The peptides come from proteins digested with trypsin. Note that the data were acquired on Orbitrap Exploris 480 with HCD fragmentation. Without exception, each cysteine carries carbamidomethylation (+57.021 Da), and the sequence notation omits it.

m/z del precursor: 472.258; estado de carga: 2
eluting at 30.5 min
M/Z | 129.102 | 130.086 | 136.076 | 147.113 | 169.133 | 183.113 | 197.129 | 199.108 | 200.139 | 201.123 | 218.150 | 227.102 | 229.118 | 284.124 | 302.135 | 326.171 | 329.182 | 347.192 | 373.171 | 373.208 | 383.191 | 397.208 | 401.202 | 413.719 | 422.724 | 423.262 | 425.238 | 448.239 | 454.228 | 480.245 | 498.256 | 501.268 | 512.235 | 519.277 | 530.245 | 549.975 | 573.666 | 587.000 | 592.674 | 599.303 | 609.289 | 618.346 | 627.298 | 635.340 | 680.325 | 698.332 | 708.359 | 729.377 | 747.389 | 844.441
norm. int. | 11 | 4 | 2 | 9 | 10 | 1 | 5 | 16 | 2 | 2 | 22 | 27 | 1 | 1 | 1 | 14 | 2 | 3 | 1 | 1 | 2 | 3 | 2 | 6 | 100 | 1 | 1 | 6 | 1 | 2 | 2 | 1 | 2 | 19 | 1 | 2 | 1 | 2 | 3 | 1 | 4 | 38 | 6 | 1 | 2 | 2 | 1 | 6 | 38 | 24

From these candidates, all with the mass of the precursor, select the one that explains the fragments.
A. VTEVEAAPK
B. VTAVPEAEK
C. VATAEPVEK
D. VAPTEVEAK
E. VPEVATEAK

The answer is E, VPEVATEAK.

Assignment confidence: confident
Peak identities: y1-H2O 129.102, y1-NH3 130.086, y1 147.113, a2 169.133, b2 197.129, internal PE-CO 199.108, y2-H2O 200.139, y2-NH3 201.123, y2 218.150, internal PE 227.102, internal EV 229.118, internal ATE-H2O 284.124, internal ATE 302.135, b3 326.171, y3-H2O 329.182, y3 347.192, internal ATEA 373.171, internal PEVA 397.208, internal EVAT 401.202, y8-H2O++ 413.719, y8++ 422.724, b4 425.238, y4 448.239, internal PEVAT 498.256, y5-H2O 501.268, y5 519.277, y6 618.346, internal PEVATE 627.298, b7-H2O 708.359, y7-H2O 729.377, y7 747.389, y8 844.441